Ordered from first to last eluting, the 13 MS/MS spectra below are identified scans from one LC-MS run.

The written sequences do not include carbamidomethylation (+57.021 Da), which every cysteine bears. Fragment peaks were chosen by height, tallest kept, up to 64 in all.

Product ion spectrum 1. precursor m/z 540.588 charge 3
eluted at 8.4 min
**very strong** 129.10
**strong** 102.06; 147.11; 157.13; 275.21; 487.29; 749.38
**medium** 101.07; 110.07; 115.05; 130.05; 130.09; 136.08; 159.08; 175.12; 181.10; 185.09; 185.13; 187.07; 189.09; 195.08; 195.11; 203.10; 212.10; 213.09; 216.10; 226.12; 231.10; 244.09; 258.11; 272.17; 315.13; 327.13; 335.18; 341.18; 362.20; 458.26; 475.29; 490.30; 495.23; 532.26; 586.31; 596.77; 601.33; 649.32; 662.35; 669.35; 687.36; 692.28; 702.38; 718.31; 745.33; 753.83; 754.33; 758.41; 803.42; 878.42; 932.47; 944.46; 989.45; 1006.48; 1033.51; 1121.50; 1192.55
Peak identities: y(1) +K 147.11, y(3) +NT 362.20, y(4) +K 490.30, y(6) +GD 662.35, y(7) +S 749.38, y(8) +E 878.42, y(9) +Q 1006.48, y(10) +D 1121.50, y(11) +A 1192.55, y(11)^2 596.77, y(14)^2 +GGE 718.31, y(15)^2 +A 753.83, b(2) +LA 185.13, y(1)-H2O 129.10, y(1)-NH3 130.09, y(9)-NH3 989.45, y(9)-NH3^2 495.23, y(15)-NH3^2 745.33, a(2) 157.13, internal GGE 244.09, internal GEA 258.11, internal ADQ 315.13, imm. Q 101.07, imm. E 102.06, y(15)^2 13C 754.33
Possible peptides:
1. LAGGEADQESGDKNTK (99%)
Modified residues: none | Explained intensity: 51% | Protein match: Carboxylic ester hydrolase (LOC116299093, A0A6P8I6I9) | Observed mass: 1618.742 Da | Residues whose order the peaks leave open: G3-E5, G11-D12, N14-T15
Likely co-fragmented peptide: KLSEQTETTNPDKK/3 at m/z 540.28, with y(2) 275.21, b(4) 458.26, y(4) 487.29, b(5) 586.31, y(5) 601.33, b(6) 687.36, y(6) 702.38, y(7) 803.42, y(8) 932.47

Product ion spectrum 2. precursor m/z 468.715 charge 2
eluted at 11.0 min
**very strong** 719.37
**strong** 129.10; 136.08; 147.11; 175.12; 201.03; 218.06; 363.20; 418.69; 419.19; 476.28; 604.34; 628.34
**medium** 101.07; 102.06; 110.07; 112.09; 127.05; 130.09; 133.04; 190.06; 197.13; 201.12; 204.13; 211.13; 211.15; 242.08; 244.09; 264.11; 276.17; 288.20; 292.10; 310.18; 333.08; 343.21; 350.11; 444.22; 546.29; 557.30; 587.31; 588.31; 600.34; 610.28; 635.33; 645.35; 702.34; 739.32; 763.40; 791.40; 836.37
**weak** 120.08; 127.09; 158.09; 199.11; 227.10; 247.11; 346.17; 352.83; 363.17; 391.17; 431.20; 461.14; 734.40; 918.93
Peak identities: y(1) +R 175.12, y(2) +T 276.17, y(3) +S 363.20, y(4) +L 476.28, y(5) +Q 604.34, y(6) +D 719.37, b(2) +GC 218.06, b(3) +D 333.08, b(4) +Q 461.14, y(1)-NH3 158.09, y(3)-NH3 346.17, y(5)-NH3 587.31, y(6)-NH3 702.34, y(7)-H2O^2 431.20, a(2) 190.06, imm. Q 101.07, imm. R-NH3 112.09, imm. C(cam) 133.04
Possible peptides:
1. GCDQLSTR (99%)
Modified residues: only the fixed ones | Explained intensity: 42% | Protein match: Uncharacterized protein LOC116308751 (LOC116308751, A0A6P8JBS4) | Observed mass: 935.415 Da | Residues whose order the peaks leave open: G1-C2

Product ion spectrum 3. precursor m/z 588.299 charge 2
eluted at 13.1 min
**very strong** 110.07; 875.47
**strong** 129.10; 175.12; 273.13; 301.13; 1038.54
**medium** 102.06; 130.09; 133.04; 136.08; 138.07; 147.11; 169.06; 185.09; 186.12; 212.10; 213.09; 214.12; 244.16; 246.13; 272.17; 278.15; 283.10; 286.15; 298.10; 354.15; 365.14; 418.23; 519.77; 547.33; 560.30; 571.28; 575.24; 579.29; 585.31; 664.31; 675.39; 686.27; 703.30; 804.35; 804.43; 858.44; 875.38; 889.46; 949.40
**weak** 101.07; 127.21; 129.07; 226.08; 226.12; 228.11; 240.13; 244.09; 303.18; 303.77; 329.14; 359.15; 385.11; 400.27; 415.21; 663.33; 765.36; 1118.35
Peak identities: y(1) +R 175.12, y(2) +P 272.17, y(3) +K 400.27, y(4) +F 547.33, y(5) +Q 675.39, y(6) +E 804.43, y(7) +A 875.47, y(8) +Y 1038.54, y(8)^2 519.77, b(2) +HY 301.13, y(7)-NH3 858.44, b(3)-H2O 354.15, a(2) 273.13, precursor-H2O^2 579.29, internal AEQ 329.14, imm. Q 101.07, imm. E 102.06, imm. H 110.07, imm. Y 136.08
Possible peptides:
1. HYAEQFKPR (99%)
Modified residues: none | Explained intensity: 58% | Protein match: Testin-like isoform X1 (LOC116301239, A0A6P8IH80) | Observed mass: 1174.583 Da | Residues whose order the peaks leave open: none

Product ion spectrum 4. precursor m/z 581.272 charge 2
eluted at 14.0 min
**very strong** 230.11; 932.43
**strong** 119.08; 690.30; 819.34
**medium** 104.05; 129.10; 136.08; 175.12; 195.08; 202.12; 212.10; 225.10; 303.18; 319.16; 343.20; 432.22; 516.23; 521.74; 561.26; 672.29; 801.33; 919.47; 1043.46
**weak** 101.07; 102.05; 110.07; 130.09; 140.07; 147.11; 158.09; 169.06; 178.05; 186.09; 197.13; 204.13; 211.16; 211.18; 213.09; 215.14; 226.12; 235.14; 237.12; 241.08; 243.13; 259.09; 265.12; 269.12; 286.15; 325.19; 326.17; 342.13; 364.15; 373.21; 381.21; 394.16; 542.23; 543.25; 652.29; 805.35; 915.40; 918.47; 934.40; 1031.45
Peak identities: y(1) +R 175.12, y(2) +Q 303.18, y(3) +E 432.22, y(4) +E 561.26, y(5) +E 690.30, y(6) +E 819.34, y(7) +L 932.43, b(2) +TQ 230.11, b(3) +L 343.20, y(1)-NH3 158.09, y(2)-NH3 286.15, y(4)-H2O 543.25, y(5)-H2O 672.29, y(6)-H2O 801.33, y(7)-NH3 915.40, y(8)-NH3 1043.46, y(8)-H2O^2 521.74, b(2)-H2O 212.10, b(2)-NH3 213.09, b(3)-H2O 325.19, b(3)-NH3 326.17, a(2) 202.12, internal LE-CO 215.14, internal EE-H2O 241.08, internal LE 243.13, internal EE 259.09, imm. Q 101.07, imm. E 102.05
Possible peptides:
1. TQLEEEEQR (99%)
Modified residues: none | Explained intensity: 68% | Protein match: Protein kinase C (LOC116297255, A0A6P8I1B0) | Observed mass: 1160.529 Da | Residues whose order the peaks leave open: T1-Q2

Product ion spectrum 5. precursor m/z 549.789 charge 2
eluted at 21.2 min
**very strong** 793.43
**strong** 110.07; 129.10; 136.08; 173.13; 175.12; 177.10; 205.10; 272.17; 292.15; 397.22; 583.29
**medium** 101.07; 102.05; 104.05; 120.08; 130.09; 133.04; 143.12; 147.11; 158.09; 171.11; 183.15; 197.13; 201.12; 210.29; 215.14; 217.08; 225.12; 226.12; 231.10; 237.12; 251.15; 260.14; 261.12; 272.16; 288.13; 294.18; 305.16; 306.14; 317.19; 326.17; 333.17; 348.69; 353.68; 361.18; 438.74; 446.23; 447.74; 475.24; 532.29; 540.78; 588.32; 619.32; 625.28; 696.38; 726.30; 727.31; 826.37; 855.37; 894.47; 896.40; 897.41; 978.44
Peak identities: y(1) +R 175.12, y(3) +AA 317.19, y(4) +E 446.23, y(5) +H 583.29, y(5)^2 292.15, y(6) +L 696.38, y(6)^2 348.69, y(7) +P 793.43, y(7)^2 397.22, y(8) +T 894.47, y(8)^2 447.74, b(2) +GF 205.10, b(3) +T 306.14, y(1)-NH3 158.09, y(8)-H2O^2 438.74, b(3)-H2O 288.13, a(2) 177.10, precursor-H2O^2 540.78, internal LH 251.15, internal PLHEAA 619.32, imm. E 102.05, imm. H 110.07, imm. F 120.08
Possible peptides:
1. GFTPLHEAAR (99%)
Modified residues: none | Explained intensity: 53% | Observed mass: 1097.563 Da | Residues whose order the peaks leave open: G1-F2

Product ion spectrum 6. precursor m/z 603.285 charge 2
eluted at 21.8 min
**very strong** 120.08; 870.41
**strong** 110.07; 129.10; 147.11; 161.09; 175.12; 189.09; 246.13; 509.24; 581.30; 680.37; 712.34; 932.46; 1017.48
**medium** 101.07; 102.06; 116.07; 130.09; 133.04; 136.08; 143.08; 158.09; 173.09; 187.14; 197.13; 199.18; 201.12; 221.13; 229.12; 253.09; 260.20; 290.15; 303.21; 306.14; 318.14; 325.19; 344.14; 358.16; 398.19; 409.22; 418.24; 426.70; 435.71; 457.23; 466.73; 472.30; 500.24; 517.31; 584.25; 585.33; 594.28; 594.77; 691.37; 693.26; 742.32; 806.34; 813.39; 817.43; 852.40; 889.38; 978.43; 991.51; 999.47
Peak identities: y(1) +K 147.11, y(2) +R 303.21, y(3) +D 418.24, y(4) +Y 581.30, y(5) +M 712.34, y(6) +T 813.39, y(7) +G 870.41, y(7)^2 435.71, y(8) +F 1017.48, y(8)^2 509.24, b(2) +ST 189.09, y(1)-H2O 129.10, y(1)-NH3 130.09, y(6)-H2O^2 398.19, y(7)-H2O 852.40, y(7)-H2O^2 426.70, y(8)-H2O 999.47, y(8)-H2O^2 500.24, b(3)-H2O 318.14, a(2) 161.09, precursor-H2O^2 594.28, precursor-NH3^2 594.77, internal TFG 306.14, imm. F 120.08, imm. Y 136.08
Possible peptides:
1. STFGTMYDRK (99%)
Modified residues: none | Explained intensity: 53% | Protein match: Nascent polypeptide-associated complex subunit alpha, muscle-specific form-like isoform X1 (LOC116289450, A0A6P8H9N4) | Observed mass: 1204.555 Da | Residues whose order the peaks leave open: S1-T2

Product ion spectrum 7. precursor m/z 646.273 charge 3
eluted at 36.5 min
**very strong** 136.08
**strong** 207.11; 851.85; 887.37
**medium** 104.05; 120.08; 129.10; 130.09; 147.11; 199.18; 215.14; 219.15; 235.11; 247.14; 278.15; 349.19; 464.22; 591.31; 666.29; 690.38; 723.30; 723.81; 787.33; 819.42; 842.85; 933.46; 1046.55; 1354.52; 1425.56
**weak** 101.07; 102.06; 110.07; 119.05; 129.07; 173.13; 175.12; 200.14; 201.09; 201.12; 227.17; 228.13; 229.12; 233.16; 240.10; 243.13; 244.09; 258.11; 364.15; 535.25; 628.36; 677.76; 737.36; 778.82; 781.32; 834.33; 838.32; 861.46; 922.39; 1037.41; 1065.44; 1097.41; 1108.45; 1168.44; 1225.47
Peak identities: y(1) +K 147.11, y(2) +M 278.15, y(3) +A 349.19, y(4) +D 464.22, y(5) +A 535.25, y(6) +M 666.29, y(7) +D 781.32, y(12)^2 723.30, y(13)^2 +Q 787.33, y(14)^2 +E 851.85, y(15)^2 +A 887.37, b(2) +YA 235.11, b(3) +E 364.15, y(1)-H2O 129.10, y(1)-NH3 130.09, y(13)-NH3^2 778.82, y(14)-H2O^2 842.85, a(2) 207.11, internal AE 201.09, internal EQ-H2O 240.10, internal EQ 258.11, imm. Q 101.07, imm. E 102.06, imm. M 104.05, imm. Y 136.08, y(12)^2 13C 723.81
Possible peptides:
1. YAEQTERYDDMADAMK (99%)
Modified residues: none | Explained intensity: 65% | Protein match: 14-3-3-like protein 2 (LOC116286467, A0A6P8H7Y1) | Observed mass: 1935.797 Da | Residues whose order the peaks leave open: T5-D9

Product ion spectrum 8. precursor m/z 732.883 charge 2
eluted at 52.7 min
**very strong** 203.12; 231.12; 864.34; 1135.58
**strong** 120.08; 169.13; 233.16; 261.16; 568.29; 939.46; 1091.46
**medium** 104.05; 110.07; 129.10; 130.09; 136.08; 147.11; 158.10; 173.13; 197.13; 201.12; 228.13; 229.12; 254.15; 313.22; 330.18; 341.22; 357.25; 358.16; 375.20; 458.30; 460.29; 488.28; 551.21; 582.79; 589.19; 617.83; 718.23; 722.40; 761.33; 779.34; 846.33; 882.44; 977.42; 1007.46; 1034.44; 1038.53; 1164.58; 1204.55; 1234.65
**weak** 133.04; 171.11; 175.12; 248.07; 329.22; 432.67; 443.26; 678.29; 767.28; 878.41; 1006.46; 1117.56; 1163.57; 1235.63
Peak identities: y(1) +K 147.11, y(3) +PL 357.25, y(4) +T 458.30, y(6) +TY 722.40, y(7) +C 882.44, y(8) +G 939.46, y(9) +V 1038.53, y(10) +P 1135.58, y(10)^2 568.29, y(11) +V 1234.65, y(11)^2 617.83, b(2) +MV 231.12, b(3) +V 330.18, b(9) 1007.46, y(1)-H2O 129.10, y(1)-NH3 130.09, y(10)-H2O 1117.56, a(2) 203.12, internal VP-CO 169.13, internal VP 197.13, internal PVG 254.15, internal PVGCTY 678.29, imm. M 104.05, imm. C(cam) 133.04, imm. Y 136.08
Possible peptides:
1. MVVPVGCTYTPLK (99%)
Modified residues: only the fixed ones | Explained intensity: 50% | Protein match: Protein transport protein SEC23 (LOC116294867, A0A6P8I0K2) | Observed mass: 1463.751 Da | Residues whose order the peaks leave open: M1-V2, T8-Y9, P11-L12
Likely co-fragmented peptide: LFIGGLPSECDEK/2 at m/z 732.85, with b(2) 261.16, b(5) 488.28, y(4) 551.21, y(6) 767.28, y(7) 864.34, y(8) 977.42, y(9) 1034.44, y(10) 1091.46, y(11) 1204.55

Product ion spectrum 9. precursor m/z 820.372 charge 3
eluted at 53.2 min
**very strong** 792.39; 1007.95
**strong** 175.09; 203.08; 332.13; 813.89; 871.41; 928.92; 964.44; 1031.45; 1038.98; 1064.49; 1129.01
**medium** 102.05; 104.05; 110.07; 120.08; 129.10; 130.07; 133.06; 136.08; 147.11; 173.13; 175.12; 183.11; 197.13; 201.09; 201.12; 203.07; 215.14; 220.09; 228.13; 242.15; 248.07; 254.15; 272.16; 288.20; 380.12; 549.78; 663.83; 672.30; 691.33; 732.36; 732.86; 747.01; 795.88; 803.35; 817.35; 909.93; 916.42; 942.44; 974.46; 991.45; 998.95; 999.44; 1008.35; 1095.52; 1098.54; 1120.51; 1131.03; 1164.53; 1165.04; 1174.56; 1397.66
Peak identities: y(1) +R 175.12, y(7) 942.44, y(8) +R 1098.54, y(8)^2 549.78, y(10)^2 +LD 663.83, y(11)^2 +H 732.36, y(12)^2 +Y 813.89, y(13)^2 +D 871.41, y(14)^2 +D 928.92, y(15)^2 +A 964.44, y(16)^2 +S 1007.95, y(17)^2 +L 1064.49, y(18)^2 +E 1129.01, y(19)^2 +A 1164.53, b(2) +MA 203.08, b(3) +E 332.13, y(16)-H2O^2 998.95, y(16)-NH3^2 999.44, y(18)-NH3^2 1120.51, a(2) 175.09, internal LS-CO 173.13, internal LS-H2O 183.11, internal AE 201.09, internal LS 201.12, internal LSA-H2O 254.15, internal LSA 272.16, imm. E 102.05, imm. M 104.05, imm. H 110.07, imm. Y 136.08, y(11)^2 13C 732.86, y(19)^2 13C 1165.04
Possible peptides:
1. MAELSADDYHLDRPLYYACR (99%)
Modified residues: only the fixed ones | Explained intensity: 60% | Protein match: Golgi apparatus protein 1-like isoform X1 (LOC116292546, A0A6P8HIS0) | Observed mass: 2458.094 Da | Residues whose order the peaks leave open: L11-D12, P14-C19

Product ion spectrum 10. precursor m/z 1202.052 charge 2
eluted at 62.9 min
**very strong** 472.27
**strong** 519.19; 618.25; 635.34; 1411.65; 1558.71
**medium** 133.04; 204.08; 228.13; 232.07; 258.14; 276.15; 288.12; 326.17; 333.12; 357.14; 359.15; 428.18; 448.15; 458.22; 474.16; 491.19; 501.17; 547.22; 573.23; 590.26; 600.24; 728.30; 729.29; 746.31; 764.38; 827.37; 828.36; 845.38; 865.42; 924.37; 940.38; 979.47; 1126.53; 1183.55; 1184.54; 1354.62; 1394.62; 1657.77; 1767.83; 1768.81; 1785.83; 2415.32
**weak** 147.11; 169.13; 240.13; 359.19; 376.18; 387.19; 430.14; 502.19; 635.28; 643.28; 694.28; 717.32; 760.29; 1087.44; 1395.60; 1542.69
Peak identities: y(1) +K 147.11, y(2) +E 276.15, y(4) +PV 472.27, y(5) +Y 635.34, y(6) +E 764.38, y(7) +T 865.42, y(8) +N 979.47, y(9) +F 1126.53, y(10) +G 1183.55, y(12) +GN 1354.62, y(13) +G 1411.65, y(14) +F 1558.71, y(15) +V 1657.77, y(16) +Q 1785.83, b(2) +CA 232.07, b(3) +T 333.12, b(4) +D 448.15, b(5) +A 519.19, b(6) +V 618.25, b(7) +Q 746.31, b(8) +V 845.38, y(2)-H2O 258.14, y(13)-NH3 1394.62, y(16)-H2O 1767.83, y(16)-NH3 1768.81, b(4)-H2O 430.14, b(5)-H2O 501.17, b(6)-H2O 600.24, b(7)-H2O 728.30, b(7)-NH3 729.29, b(8)-H2O 827.37, b(8)-NH3 828.36, a(1) 133.04, a(2) 204.08, a(5) 491.19, a(6) 590.26, internal VQ 228.13, internal ATD 288.12, internal PVE 326.17, internal ATDA 359.15, internal TDAV 387.19
Possible peptides:
1. CATDAVQVFGGNGFNTEYPVEK (99%)
Modified residues: only the fixed ones | Explained intensity: 84% | Protein match: Medium-chain specific acyl-CoA dehydrogenase, mitochondrial (LOC116293802, A0A6P8HX40) | Observed mass: 2402.089 Da | Residues whose order the peaks leave open: C1-A2, G11-N12, P19-V20

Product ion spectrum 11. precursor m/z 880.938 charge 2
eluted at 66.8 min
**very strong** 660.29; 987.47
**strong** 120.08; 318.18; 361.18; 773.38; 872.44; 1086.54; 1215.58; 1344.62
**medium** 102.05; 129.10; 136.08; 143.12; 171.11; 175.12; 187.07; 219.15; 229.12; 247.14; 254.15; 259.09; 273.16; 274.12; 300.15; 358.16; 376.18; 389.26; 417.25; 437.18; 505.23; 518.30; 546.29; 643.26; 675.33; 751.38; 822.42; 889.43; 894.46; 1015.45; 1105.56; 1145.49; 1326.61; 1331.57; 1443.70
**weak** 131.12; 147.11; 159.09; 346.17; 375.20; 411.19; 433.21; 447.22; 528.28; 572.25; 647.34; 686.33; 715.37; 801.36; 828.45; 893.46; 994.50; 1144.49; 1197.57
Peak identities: y(1) +R 175.12, y(3) +GE 361.18, y(6) +PSD 660.29, y(7) +L 773.38, y(8) +V 872.44, y(9) +D 987.47, y(10) +V 1086.54, y(11) +E 1215.58, y(12) +E 1344.62, y(13) +V 1443.70, b(2) +GI 171.11, b(3) +F 318.18, b(4) +V 417.25, b(5) +E 546.29, b(6) +E 675.33, b(8) +VD 889.43, y(6)-NH3 643.26, y(11)-H2O 1197.57, y(12)-H2O 1326.61, b(5)-H2O 528.28, a(2) 143.12, a(4) 389.26, a(5) 518.30, a(6) 647.34, internal GE 187.07, internal FV-CO 219.15, internal VE 229.12, internal FV 247.14, internal EE 259.09, internal VEE 358.16, internal FVE 376.18, internal FVEE 505.23, imm. E 102.05, imm. F 120.08
Possible peptides:
1. GIFVEEVDVLPSDGER (99%)
Modified residues: none | Explained intensity: 81% | Observed mass: 1759.861 Da | Residues whose order the peaks leave open: G1-I2, P11-D13, G14-E15

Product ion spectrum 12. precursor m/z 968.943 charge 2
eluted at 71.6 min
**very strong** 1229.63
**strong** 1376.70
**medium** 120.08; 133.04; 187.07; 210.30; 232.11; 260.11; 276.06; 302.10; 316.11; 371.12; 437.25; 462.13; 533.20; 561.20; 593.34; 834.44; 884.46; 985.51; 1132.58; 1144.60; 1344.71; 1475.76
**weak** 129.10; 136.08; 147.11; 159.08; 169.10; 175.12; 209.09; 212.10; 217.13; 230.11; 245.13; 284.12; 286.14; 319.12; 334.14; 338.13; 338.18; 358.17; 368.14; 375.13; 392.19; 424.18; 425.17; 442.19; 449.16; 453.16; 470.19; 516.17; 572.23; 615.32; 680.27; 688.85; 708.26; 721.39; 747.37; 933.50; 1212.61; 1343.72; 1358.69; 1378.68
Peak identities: y(1) +R 175.12, y(2) +Y 338.18, y(3) +V 437.25, y(5) +GV 593.34, y(6) +Q 721.39, y(7) +Y 884.46, y(8) +T 985.51, y(9) +F 1132.58, y(10) +P 1229.63, y(10)^2 615.32, y(11) +F 1376.70, y(11)^2 688.85, y(12) +V 1475.76, b(2) +GE 187.07, b(3) +D 302.10, b(4) +C 462.13, b(5) +V 561.20, b(6) +F 708.26, y(10)-NH3 1212.61, y(11)-H2O 1358.69, a(2) 159.08, a(5) 533.20, a(6) 680.27, internal FP-CO 217.13, internal CV-CO 232.11, internal FP 245.13, internal CV 260.11, internal DC 276.06, internal DCV 375.13, internal FPF 392.19, imm. F 120.08, imm. C(cam) 133.04, imm. Y 136.08
Possible peptides:
1. GEDCVFPFTYQGVVYR (90%)
Modified residues: only the fixed ones | Explained intensity: 74% | Protein match: Uncharacterized protein LOC116298000 (LOC116298000, A0A6P8IBK4) | Observed mass: 1935.871 Da | Residues whose order the peaks leave open: G1-E2, G12-V13

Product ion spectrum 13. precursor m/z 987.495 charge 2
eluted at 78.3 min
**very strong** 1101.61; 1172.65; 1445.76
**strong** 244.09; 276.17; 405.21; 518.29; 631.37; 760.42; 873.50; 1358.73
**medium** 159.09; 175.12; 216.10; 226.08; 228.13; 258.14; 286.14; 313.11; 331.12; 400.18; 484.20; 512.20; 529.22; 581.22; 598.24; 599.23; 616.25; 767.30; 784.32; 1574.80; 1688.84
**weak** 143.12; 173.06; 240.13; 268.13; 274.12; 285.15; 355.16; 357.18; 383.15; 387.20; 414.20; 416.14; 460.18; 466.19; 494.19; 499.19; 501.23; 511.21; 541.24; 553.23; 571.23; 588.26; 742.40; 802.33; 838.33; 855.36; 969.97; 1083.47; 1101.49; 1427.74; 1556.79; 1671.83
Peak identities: y(1) +R 175.12, y(2) +T 276.17, y(3) +E 405.21, y(4) +I 518.29, y(5) +L 631.37, y(6) +E 760.42, y(7) +L 873.50, y(9) +DL 1101.61, y(10) +A 1172.65, y(11) +W 1358.73, y(12) +S 1445.76, y(13) +E 1574.80, y(14) +N 1688.84, b(2) +DG 173.06, b(3) +I 286.14, b(4) +N 400.18, b(5) +E 529.22, b(6) +S 616.25, b(7) +W 802.33, b(10) +ADL 1101.49, y(3)-H2O 387.20, y(6)-H2O 742.40, y(12)-H2O 1427.74, y(13)-H2O 1556.79, y(14)-NH3 1671.83, b(3)-H2O 268.13, b(4)-NH3 383.15, b(5)-H2O 511.21, b(5)-NH3 512.20, b(6)-H2O 598.24, b(6)-NH3 599.23, b(7)-H2O 784.32, b(8)-H2O 855.36, b(10)-H2O 1083.47, a(3) 258.14, a(5) 501.23, a(6) 588.26, internal NE-CO 216.10, internal NE-H2O 226.08, internal IN 228.13, internal NE 244.09, internal SW 274.12, internal GIN 285.15, internal NES-H2O 313.11, internal NES 331.12, internal INE 357.18, internal GINE 414.20, internal SWAD 460.18, imm. W 159.09
Possible peptides:
1. DGINESWADLLELIETR (99%)
Modified residues: none | Explained intensity: 93% | Protein match: Spectrin beta chain (LOC116290061, A0A6P8HCV3) | Observed mass: 1972.975 Da | Residues whose order the peaks leave open: D1-G2, D9-L10

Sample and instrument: The sample material stems from Actinia fragacea. Recorded for this sample: material: nematocysts; extract: SDT buffer protein extract, trypsin digest. Proteolysis: trypsin. The peptides were measured on Q Exactive HF.